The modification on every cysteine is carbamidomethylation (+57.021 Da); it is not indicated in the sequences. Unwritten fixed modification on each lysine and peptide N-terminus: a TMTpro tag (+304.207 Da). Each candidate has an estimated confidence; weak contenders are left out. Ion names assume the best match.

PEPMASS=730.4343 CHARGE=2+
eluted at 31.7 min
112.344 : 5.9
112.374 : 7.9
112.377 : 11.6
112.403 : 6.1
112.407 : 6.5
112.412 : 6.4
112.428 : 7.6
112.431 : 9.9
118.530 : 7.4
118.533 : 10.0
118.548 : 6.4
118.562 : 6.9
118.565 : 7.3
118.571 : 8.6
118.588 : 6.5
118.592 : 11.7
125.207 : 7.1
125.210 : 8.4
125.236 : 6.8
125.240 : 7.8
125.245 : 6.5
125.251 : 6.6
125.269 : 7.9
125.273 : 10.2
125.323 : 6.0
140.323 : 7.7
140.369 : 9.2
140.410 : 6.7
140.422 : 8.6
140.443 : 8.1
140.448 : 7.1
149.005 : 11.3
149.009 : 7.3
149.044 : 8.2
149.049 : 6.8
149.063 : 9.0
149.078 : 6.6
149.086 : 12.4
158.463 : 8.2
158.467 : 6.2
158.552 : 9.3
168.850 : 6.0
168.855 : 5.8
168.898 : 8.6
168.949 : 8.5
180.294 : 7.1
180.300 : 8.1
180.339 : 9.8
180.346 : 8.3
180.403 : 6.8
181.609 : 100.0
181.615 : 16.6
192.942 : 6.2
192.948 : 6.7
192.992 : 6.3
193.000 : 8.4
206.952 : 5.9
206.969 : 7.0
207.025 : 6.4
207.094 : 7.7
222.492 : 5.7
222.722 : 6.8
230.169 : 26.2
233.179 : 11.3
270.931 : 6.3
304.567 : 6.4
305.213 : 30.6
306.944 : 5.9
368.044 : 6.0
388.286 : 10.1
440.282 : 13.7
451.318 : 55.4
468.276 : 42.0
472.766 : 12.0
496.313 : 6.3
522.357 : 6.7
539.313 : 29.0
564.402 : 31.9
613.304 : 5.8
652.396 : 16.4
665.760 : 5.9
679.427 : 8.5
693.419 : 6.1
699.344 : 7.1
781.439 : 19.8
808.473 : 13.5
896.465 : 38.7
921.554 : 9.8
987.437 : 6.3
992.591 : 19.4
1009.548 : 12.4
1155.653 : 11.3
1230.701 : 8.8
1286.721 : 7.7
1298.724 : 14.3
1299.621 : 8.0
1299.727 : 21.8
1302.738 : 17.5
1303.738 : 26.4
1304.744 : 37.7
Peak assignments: 451.318 (y1); 468.276 (b1); 896.465 (b5); 564.402 (y2); 305.213 (cleaved tag); 539.313 (b2); 781.439 (b4); 992.591 (y6); 652.396 (b3); 440.282 (a1); 808.473 (y4); 1009.548 (b6); 921.554 (y5); 679.427 (y3)
Peptide matches: {"YAIEDLK": "99%"}
Modified residues: only the fixed ones; Calculated monoisotopic mass: 1458.8579 Da; Error: -2.7 ppm; Matched intensity: 28%; Protein match: Nesprin-1 (SYNE1, Q8NF91); Organism: Homo sapiens; Precursor neutral mass: 1458.854 Da

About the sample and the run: Organism(s): Homo sapiens. Sample conditions: material: Merkel cell carcinoma cells. Digest: trypsin. Acquisition: HCD on Orbitrap Eclipse.